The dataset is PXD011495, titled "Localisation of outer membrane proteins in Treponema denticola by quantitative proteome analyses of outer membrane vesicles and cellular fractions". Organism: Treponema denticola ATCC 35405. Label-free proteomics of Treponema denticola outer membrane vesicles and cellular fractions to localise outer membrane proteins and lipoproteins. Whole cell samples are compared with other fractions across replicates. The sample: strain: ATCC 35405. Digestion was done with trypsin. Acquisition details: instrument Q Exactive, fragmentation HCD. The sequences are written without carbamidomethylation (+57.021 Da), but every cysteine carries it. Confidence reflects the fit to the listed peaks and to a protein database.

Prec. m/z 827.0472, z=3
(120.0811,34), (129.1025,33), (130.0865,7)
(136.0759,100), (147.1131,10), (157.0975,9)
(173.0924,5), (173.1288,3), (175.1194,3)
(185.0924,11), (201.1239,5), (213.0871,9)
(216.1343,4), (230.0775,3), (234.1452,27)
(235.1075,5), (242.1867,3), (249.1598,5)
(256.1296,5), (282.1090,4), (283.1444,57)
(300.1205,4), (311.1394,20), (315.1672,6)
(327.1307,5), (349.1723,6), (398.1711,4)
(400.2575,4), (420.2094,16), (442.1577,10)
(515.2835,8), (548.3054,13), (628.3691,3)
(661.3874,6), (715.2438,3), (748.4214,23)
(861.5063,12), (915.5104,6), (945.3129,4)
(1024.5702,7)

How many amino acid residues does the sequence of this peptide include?
The peptide has 22 residues.

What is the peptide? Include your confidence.
YFSPDNDGTDDDLYISLKADSK - 99%

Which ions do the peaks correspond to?
147.1131 [y(1)], 234.1452 [y(2)], 349.1723 [y(3)], 420.2094 [y(4)], 548.3054 [y(5)], 661.3874 [y(6)], 748.4214 [y(7)], 861.5063 [y(8)], 1024.5702 [y(9)], 311.1394 [b(2)], 398.1711 [b(3)], 129.1025 [y(1)-H2O], 130.0865 [y(1)-NH3], 216.1343 [y(2)-H2O], 283.1444 [a(2)], 157.0975 [int(SP-CO)], 173.1288 [int(IS-CO)], 185.0924 [int(SP)], 201.1239 [int(IS)], 213.0871 [int(PD)], 230.0775 [int(DN)], 235.1075 [int(FS)], 242.1867 [int(LK)], 282.1090 [int(SPD-H2O)], 300.1205 [int(SPD)], 315.1672 [int(KAD)], 327.1307 [int(PDN)], 400.2575 [int(SLKA)], 442.1577 [int(PDND)], 120.0811 [imm. F], 136.0759 [imm. Y]

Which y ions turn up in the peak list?
y1, y2, y3, y4, y5, y6, y7, y8 and y9.

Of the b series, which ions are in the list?
b2 and b3.